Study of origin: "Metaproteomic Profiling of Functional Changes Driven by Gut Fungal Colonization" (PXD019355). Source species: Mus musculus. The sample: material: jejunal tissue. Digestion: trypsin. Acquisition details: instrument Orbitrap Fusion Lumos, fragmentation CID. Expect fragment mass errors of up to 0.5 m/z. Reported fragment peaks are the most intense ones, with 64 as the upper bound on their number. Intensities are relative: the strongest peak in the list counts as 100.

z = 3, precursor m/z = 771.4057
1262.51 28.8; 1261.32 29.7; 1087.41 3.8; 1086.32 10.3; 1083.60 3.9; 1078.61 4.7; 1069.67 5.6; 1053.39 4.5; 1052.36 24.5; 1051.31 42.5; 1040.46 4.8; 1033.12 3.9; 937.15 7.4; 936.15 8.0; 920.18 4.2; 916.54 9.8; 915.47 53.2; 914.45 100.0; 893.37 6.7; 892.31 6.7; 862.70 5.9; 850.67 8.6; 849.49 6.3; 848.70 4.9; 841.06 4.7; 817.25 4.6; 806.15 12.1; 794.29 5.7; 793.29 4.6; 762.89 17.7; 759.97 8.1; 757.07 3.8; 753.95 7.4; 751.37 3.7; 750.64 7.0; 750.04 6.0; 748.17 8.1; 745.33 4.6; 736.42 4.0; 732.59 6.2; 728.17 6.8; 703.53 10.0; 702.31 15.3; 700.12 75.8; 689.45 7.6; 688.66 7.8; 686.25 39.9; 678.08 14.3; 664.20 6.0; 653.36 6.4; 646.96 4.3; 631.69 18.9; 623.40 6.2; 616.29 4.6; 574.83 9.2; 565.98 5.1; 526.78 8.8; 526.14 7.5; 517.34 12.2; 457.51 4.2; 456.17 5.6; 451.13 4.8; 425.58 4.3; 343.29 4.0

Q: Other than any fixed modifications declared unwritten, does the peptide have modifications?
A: Yes, the peptide is modified: a TMT 6/10/11-plex tag on the N-terminus.

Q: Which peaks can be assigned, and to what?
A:
mz,ion
702.31,y(6)
817.25,y(7)
914.45,y(8)
664.20,b(4)
574.83,b(8)++
700.12,b(10)++
748.17,b(11)++
806.15,b(12)++
631.69,y(11)++ or b(9)++
1051.31,b(7) or y(9)
1261.32,b(9) or y(11)
915.47,y(8) isotope

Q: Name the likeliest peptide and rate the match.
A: [+229.1629]-GEFTWSNPLHPDIFPGLR
Probability correct: 98%